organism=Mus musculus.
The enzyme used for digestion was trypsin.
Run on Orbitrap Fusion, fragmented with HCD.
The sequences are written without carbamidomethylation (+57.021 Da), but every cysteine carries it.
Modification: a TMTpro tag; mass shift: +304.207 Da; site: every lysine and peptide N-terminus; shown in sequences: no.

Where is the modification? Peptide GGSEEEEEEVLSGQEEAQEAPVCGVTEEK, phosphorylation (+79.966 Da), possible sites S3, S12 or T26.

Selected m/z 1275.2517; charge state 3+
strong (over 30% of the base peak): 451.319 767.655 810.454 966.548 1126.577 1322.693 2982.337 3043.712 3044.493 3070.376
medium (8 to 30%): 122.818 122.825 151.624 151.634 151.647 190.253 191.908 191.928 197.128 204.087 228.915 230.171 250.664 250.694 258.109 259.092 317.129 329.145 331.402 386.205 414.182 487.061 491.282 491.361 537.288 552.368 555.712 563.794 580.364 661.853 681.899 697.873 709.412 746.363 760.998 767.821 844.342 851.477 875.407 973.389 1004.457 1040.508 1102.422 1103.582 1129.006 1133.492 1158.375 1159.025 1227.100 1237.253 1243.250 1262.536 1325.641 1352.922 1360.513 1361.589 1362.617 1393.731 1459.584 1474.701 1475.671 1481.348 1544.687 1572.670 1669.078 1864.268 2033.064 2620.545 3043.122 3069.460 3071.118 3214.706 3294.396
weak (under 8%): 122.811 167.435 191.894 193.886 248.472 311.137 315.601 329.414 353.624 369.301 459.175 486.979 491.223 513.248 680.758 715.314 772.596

Checked against b6 at 973.389, b9 at 1360.513 and b10 at 1459.584: S3 fits, no fit for S12. The modification must be on S3, not on T26, to fit y4 at 810.454, y6 at 966.548 and y9 at 1322.693. Answer: S3 (GGS[+79.9663]EEEEEEVLSGQEEAQEAPVCGVTEEK).

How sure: 99%
Labelled peaks: y9 1322.69 | y4 810.45 | y6 966.55 | y1 451.32 | y7 1126.58 | b10 1459.58 | b9-H3PO4 1262.54 | y2 580.36 | b9 1360.51 | y10 1393.73 | b6 973.39 | b11-H3PO4 1474.70 | y9++ 661.85 | b7-H3PO4 1004.46 | b7 1102.42 | b11 1572.67 | y3 709.41 | b5 844.34 | y7++ 563.79 | int(EAQ) 329.15 | int(PVCG) 414.18 | b8-H3PO4 1133.49 | b6-H3PO4 875.41 | b5-H3PO4 746.36 | int(LSGQ) 386.21 | int(VCG) 317.13 | int(EAQ-H2O) 311.14 | int(PVCGV) 513.25